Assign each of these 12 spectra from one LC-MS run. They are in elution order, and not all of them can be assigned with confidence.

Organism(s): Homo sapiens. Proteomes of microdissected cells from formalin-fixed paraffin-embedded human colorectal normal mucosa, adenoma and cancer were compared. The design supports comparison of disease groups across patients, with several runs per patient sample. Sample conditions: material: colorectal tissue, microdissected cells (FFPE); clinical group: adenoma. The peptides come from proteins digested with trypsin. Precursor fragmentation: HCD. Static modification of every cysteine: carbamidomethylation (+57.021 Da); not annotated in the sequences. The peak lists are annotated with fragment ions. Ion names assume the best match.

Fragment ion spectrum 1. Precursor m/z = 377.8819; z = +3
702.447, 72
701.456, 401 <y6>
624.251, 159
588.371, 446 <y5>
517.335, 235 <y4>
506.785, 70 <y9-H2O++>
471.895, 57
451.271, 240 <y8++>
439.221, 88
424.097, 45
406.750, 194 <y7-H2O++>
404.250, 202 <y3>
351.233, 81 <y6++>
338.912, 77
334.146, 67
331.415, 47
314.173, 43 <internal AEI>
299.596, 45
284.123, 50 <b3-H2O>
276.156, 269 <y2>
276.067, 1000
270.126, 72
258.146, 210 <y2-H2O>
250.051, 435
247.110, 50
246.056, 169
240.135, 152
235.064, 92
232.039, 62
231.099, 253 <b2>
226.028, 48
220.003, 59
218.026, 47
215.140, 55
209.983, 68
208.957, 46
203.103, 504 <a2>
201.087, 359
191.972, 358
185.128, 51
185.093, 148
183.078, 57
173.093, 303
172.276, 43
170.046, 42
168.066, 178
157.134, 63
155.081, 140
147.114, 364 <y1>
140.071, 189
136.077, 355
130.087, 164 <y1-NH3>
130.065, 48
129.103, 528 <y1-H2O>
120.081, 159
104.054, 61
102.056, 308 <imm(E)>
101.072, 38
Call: TEAEIALKEK
How sure: almost certain, 99%
Chemical formula: C49H86N12O18 | Error: +4.9 ppm | Share of listed intensity explained: 45% | Backbone bonds with an ion: 7 of 9 | Taxon: Homo sapiens | Stretches of unproven order: T1-E2, A3-E4

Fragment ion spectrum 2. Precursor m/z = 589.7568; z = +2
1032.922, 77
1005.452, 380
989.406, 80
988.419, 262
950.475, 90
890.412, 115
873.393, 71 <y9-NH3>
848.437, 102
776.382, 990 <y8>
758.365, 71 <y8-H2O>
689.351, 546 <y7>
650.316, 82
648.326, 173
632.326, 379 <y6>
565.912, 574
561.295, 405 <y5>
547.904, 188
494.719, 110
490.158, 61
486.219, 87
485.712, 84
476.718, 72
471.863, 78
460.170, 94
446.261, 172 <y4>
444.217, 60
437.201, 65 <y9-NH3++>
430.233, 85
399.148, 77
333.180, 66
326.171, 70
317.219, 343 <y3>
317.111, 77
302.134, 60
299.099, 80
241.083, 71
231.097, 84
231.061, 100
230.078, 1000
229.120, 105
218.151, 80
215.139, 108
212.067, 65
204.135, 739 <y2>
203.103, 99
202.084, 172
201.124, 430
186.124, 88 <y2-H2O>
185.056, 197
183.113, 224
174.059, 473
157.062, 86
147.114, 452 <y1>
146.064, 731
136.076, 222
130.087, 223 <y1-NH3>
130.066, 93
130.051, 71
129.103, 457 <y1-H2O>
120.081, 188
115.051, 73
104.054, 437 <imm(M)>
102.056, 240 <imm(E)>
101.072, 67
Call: [+43.0058]-MNNSGADEIGK
How sure: highly likely, 90%
Chemical formula: C45H75N15O20S | Error: -3.6 ppm | Share of listed intensity explained: 41% | Backbone bonds with an ion: 8 of 10 | Taxon: Homo sapiens | Stretches of unproven order: M1-N3

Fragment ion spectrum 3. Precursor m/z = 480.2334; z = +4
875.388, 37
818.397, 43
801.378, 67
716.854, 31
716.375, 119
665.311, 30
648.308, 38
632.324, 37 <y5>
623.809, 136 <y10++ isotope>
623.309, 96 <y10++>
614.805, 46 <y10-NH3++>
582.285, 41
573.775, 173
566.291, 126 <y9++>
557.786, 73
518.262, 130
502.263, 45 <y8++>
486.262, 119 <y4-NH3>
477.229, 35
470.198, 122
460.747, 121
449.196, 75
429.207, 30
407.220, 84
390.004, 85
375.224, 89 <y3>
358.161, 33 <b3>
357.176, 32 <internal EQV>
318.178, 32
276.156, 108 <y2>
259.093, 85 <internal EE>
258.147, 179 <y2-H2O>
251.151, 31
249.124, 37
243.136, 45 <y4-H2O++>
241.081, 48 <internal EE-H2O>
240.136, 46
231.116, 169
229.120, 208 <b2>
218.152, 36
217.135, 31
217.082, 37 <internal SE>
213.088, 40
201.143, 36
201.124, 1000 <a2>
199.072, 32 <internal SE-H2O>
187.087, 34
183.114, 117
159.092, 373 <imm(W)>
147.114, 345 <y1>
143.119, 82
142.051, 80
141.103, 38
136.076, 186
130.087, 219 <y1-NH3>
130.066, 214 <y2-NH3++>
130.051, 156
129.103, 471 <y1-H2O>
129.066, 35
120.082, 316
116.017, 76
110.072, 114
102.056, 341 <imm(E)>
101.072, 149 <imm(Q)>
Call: DLEEWNQRQSEQVEK
How sure: almost certain, 99%
Chemical formula: C80H124N24O31 | Error: +9.4 ppm | Share of listed intensity explained: 60% | Backbone bonds with an ion: 9 of 14 | Taxon: Homo sapiens | Stretches of unproven order: D1-L2, E4-W5, R8-S10, E11-Q12

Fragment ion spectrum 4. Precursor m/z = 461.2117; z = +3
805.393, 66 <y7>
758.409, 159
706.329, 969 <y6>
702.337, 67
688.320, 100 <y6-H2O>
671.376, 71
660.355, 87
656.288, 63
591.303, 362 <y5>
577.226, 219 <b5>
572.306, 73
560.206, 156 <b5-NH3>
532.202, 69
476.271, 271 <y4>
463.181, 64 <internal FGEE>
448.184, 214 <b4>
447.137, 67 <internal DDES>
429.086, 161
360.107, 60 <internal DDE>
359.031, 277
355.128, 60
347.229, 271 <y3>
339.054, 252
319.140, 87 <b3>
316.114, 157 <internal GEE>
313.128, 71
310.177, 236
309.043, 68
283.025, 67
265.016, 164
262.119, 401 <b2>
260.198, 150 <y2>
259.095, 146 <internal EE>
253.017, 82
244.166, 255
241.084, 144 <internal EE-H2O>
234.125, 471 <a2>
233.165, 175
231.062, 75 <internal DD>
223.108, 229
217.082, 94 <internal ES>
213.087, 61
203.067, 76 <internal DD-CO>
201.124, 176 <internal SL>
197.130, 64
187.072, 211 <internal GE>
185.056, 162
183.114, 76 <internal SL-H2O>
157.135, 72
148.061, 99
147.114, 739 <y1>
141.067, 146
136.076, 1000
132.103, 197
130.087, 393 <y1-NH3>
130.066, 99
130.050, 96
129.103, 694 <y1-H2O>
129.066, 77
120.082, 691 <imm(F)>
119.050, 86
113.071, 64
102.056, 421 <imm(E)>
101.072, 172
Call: NFGEEVDDESLK
How sure: almost certain, 99%
Chemical formula: C58H88N14O25 | Error: +6.3 ppm | Share of listed intensity explained: 61% | Backbone bonds with an ion: 10 of 11 | Taxon: Homo sapiens | Stretches of unproven order: N1-F2

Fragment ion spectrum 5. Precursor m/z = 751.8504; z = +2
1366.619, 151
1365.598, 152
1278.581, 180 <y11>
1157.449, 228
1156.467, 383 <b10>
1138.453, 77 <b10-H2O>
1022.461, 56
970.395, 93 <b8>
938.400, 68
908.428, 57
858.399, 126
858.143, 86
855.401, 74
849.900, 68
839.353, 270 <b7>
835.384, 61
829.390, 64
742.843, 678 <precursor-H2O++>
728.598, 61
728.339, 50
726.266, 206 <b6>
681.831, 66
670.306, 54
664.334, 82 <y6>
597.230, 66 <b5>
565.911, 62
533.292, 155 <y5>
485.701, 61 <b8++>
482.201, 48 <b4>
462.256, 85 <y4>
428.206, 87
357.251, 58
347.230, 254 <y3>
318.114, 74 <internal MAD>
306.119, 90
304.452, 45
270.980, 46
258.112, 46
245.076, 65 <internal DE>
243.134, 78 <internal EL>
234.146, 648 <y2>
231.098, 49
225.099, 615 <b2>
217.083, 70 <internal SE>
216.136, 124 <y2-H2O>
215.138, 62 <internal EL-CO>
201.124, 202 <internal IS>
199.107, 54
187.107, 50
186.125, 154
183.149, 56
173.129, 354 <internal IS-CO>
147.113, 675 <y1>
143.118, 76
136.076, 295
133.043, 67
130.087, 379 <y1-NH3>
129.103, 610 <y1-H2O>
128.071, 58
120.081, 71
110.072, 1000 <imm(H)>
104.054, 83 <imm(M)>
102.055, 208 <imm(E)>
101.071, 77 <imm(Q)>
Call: HSEQDELMADISK
How sure: more likely than not, 70%
Alternatives: HSQQ[+0.9840]DELMADISK, less likely, 10%; HSQ[+0.9840]QDELMADISK, less likely, 10%

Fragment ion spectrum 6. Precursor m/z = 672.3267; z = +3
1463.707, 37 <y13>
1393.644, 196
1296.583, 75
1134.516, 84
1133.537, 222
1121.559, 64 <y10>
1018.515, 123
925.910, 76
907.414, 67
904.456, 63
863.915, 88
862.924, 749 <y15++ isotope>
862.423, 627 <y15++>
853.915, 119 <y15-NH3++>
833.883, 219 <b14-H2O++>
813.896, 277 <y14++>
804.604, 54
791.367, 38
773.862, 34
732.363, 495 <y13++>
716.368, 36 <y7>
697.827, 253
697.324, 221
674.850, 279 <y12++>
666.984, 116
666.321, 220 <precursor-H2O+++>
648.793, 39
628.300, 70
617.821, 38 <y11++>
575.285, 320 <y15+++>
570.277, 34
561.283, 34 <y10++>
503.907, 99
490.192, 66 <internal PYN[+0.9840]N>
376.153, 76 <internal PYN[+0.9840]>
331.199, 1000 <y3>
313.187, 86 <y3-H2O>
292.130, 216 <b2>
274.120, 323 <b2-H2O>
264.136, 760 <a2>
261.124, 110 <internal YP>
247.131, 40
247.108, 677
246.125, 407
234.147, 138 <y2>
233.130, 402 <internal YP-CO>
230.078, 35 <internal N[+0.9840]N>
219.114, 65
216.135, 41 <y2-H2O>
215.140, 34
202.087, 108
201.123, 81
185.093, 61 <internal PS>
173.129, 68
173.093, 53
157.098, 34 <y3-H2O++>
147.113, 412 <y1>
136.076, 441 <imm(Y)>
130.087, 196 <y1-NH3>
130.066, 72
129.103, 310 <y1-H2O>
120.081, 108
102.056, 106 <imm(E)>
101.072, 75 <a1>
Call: QYPYN[+0.9840]NLYLERGGDPSK
How sure: highly likely, 95%
Chemical formula: C90H131N23O30 | Error: +7.5 ppm | Share of listed intensity explained: 70% | Backbone bonds with an ion: 10 of 16 | Taxon: Homo sapiens | Stretches of unproven order: Q1-Y2, Y8-E10, R11-D14

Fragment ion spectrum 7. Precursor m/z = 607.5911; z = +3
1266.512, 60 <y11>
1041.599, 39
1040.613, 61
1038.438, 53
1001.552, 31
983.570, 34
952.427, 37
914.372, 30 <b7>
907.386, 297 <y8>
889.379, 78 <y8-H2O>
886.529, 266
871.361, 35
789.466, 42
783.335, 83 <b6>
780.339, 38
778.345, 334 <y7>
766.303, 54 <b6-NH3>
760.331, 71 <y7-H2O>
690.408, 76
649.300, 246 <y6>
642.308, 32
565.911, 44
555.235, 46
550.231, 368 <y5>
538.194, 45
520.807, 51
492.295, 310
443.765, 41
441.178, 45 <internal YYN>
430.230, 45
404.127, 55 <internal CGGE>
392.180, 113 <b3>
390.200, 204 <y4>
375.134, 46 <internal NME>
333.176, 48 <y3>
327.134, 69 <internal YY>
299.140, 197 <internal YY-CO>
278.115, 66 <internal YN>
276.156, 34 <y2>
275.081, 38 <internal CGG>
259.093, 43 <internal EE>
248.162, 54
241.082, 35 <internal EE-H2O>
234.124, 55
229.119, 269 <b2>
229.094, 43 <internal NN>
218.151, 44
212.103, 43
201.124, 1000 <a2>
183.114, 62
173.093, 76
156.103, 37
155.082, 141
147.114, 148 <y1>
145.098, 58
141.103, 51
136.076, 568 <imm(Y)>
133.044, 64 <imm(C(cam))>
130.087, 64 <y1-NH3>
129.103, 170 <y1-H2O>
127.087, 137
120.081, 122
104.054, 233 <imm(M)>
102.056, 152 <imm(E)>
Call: DIYYNNMEEVCGGEK
How sure: almost certain, 99%
Chemical formula: C76H113N19O29S2 | Error: +6.7 ppm | Share of listed intensity explained: 71% | Backbone bonds with an ion: 12 of 14 | Taxon: Homo sapiens | Stretches of unproven order: D1-I2

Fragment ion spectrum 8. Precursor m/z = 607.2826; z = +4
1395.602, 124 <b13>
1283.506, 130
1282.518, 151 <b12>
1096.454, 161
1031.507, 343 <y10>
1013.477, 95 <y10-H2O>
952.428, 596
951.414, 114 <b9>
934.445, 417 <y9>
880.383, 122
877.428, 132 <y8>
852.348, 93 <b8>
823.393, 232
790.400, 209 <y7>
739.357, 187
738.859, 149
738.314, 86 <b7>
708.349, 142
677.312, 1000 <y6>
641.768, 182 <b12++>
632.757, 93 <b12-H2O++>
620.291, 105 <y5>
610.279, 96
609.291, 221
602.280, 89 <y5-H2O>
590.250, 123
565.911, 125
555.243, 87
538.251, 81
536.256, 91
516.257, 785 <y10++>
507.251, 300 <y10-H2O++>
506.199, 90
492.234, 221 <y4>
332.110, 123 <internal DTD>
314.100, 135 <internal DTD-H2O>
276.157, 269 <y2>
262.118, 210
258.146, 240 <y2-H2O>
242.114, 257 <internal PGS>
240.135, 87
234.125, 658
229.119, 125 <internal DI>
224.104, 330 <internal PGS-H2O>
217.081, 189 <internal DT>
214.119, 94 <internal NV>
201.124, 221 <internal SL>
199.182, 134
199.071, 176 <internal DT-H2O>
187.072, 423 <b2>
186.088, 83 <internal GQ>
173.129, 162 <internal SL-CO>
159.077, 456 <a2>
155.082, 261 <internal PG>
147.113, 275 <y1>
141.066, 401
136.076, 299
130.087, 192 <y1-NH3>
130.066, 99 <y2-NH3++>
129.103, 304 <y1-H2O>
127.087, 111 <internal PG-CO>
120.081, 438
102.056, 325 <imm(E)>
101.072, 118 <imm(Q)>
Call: GEGDIHENVDTDLPGSLGQSEEK
How sure: almost certain, 99%
Chemical formula: C99H156N28O43 | Error: +5.4 ppm | Share of listed intensity explained: 66% | Backbone bonds with an ion: 14 of 22 | Taxon: Homo sapiens | Stretches of unproven order: G1-E2, G3-E7, D10-D12, S20-E21

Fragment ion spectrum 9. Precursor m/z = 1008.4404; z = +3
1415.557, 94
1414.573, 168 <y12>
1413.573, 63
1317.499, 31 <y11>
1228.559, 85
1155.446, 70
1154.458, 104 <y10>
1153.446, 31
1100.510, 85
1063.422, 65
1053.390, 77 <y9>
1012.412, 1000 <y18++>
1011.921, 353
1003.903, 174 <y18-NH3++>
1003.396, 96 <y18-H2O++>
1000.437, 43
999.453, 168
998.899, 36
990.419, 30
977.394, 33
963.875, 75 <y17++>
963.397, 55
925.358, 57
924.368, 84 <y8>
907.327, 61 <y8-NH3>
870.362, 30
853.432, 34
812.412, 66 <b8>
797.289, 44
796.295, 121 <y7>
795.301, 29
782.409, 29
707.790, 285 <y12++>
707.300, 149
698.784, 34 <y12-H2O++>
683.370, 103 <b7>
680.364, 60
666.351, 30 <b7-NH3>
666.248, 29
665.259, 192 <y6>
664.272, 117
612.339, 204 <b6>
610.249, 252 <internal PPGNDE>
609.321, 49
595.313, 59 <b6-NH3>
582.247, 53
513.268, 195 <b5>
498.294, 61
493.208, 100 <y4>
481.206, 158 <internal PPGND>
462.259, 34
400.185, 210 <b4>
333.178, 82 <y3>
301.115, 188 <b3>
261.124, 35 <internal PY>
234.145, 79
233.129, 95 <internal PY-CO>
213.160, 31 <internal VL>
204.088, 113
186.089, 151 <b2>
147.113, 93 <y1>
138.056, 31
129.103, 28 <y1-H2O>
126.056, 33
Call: NADVLVAESTPPGNDEPYTEQMGN[+0.9840]CGEK
How sure: almost certain, 99%
Chemical formula: C124H191N33O51S2 | Error: +6.1 ppm | Share of listed intensity explained: 67% | Backbone bonds with an ion: 19 of 27 | Taxon: Homo sapiens | Stretches of unproven order: N1-A2, S9-T10, P12-E16, G23-N24, G26-E27

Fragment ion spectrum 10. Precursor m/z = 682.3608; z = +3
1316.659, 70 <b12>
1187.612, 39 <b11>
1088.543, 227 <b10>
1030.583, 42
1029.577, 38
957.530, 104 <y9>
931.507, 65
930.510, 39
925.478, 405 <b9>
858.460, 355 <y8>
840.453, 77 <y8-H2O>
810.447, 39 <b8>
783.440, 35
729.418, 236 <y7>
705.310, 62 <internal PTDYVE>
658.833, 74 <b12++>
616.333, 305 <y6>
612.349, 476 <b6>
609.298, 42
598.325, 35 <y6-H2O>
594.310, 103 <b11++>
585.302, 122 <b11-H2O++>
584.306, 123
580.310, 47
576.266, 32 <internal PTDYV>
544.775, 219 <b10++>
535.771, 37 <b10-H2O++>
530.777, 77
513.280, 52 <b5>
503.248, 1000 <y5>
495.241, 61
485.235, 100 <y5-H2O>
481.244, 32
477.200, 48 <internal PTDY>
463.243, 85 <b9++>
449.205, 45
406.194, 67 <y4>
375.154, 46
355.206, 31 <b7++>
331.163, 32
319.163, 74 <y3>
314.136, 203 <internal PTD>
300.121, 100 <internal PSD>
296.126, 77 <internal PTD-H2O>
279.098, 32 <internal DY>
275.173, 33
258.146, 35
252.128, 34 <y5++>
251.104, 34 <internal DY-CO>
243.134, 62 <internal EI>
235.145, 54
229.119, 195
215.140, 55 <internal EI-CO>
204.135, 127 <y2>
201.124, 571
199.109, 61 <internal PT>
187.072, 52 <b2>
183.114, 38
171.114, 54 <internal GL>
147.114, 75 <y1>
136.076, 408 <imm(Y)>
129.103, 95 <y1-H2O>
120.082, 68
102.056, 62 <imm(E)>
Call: GERGLVPTDYVEILPSDGK
How sure: almost certain, 99%
Chemical formula: C90H145N23O31 | Error: +6.3 ppm | Share of listed intensity explained: 78% | Backbone bonds with an ion: 15 of 18 | Taxon: Homo sapiens | Stretches of unproven order: G1-E2, R3-L5
Likely also present: DLEGENIEIVFAKPPDQK/3 at m/z 681.36, with 229.119 (b2), 275.173 (y2), 584.306 (y5), 783.440 (y7), 930.510 (y8), 1029.577 (y9)

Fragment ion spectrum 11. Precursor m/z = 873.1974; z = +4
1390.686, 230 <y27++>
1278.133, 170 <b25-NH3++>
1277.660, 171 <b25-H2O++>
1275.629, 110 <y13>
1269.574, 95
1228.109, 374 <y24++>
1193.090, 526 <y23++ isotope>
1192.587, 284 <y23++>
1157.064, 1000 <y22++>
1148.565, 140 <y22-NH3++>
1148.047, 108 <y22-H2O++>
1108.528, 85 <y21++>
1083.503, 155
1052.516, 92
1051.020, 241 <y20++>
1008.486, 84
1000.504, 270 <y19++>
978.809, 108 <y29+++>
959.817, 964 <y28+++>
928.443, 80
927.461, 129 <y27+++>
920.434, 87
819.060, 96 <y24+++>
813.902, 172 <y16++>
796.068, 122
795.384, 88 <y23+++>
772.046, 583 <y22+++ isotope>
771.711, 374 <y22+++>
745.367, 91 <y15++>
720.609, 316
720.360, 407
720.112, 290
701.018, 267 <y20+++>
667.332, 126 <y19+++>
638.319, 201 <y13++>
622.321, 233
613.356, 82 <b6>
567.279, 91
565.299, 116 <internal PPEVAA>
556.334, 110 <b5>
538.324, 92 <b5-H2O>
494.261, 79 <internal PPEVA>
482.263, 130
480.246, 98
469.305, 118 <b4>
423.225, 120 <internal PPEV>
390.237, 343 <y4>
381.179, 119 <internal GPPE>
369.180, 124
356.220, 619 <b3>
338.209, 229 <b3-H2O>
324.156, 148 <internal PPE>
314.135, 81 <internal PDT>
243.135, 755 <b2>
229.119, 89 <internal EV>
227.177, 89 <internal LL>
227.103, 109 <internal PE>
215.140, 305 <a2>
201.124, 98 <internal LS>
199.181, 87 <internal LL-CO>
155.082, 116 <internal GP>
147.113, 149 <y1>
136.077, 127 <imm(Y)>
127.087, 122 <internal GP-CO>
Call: ELLLSGPPEVAAPDTPYLHVDSAAQRGAEDSGVK
How sure: almost certain, 99%
Chemical formula: C152H241N41O53 | Error: +5.2 ppm | Share of listed intensity explained: 82% | Backbone bonds with an ion: 17 of 33 | Taxon: Homo sapiens | Stretches of unproven order: E1-L2, P8-V10, P16-L18, V20-D21, S22-D30, S31-V33

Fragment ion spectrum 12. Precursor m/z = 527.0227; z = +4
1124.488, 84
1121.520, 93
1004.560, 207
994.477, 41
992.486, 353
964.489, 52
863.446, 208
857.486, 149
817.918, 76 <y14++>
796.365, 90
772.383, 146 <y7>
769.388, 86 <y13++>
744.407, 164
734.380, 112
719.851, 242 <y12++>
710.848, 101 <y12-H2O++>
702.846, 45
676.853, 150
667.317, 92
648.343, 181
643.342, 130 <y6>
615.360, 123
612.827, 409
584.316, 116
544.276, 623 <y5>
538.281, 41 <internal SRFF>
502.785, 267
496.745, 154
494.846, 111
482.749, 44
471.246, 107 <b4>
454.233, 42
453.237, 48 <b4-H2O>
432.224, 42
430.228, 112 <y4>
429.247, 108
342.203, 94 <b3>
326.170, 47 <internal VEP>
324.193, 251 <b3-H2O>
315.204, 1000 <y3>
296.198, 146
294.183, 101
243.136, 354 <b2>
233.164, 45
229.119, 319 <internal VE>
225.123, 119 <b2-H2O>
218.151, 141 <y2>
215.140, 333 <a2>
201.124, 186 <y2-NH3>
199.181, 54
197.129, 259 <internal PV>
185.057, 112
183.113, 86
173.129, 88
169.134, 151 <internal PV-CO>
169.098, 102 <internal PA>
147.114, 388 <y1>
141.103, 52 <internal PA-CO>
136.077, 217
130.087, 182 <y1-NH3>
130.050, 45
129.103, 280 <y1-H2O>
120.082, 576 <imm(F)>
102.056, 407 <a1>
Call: ELVEPVSRFFEEVNDPAK
How sure: almost certain, 99%
Chemical formula: C95H145N23O31 | Error: +6.6 ppm | Share of listed intensity explained: 62% | Backbone bonds with an ion: 12 of 17 | Taxon: Homo sapiens | Stretches of unproven order: E1-L2, S7-E11